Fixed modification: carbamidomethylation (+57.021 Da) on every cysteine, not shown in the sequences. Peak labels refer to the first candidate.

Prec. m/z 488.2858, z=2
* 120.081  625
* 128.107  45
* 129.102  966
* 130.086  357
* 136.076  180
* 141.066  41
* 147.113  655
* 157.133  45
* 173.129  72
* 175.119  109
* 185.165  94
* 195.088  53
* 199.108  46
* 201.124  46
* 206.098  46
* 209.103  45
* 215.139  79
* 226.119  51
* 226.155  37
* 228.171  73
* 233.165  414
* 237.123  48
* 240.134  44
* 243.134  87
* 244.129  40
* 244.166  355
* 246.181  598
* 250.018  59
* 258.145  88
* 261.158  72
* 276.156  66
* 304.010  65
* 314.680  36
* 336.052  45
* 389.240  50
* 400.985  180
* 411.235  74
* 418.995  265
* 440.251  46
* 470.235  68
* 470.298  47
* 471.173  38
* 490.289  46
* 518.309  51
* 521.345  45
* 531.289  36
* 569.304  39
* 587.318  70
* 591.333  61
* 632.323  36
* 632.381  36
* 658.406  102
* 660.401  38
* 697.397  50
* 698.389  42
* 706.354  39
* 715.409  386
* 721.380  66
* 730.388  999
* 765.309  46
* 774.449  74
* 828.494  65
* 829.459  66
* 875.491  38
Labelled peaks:
147.11 y1
246.18 y2
715.41 y6
828.49 y7
261.16 b2
518.31 b4
730.39 b6
829.46 b7
129.10 y1-18
130.09 y1-17
228.17 y2-18
440.25 y4-18
697.40 y6-18
698.39 y6-17
233.17 a2
215.14 internal IT
470.24 internal TRPD
120.08 Imm-F
Candidates:
1) FITRPDVK (prob. 98%)
Mods: none; Calculated mass: 974.5549 Da; Mass error: +2.2 ppm; Intensity explained: 63%; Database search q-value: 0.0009; Taxon: Homo sapiens; Precursor neutral mass: 974.557 Da

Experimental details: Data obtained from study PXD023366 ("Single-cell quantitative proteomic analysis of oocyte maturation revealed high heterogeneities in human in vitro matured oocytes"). The sample derives from Homo sapiens. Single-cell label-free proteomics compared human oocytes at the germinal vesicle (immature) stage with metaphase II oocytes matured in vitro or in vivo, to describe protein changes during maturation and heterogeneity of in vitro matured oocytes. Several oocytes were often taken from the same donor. Sample details: material: oocyte (single cell); time: metaphase II; treatment: in vivo maturation. Proteolytic enzyme: trypsin. How were the spectra acquired? On Q Exactive HF, using HCD.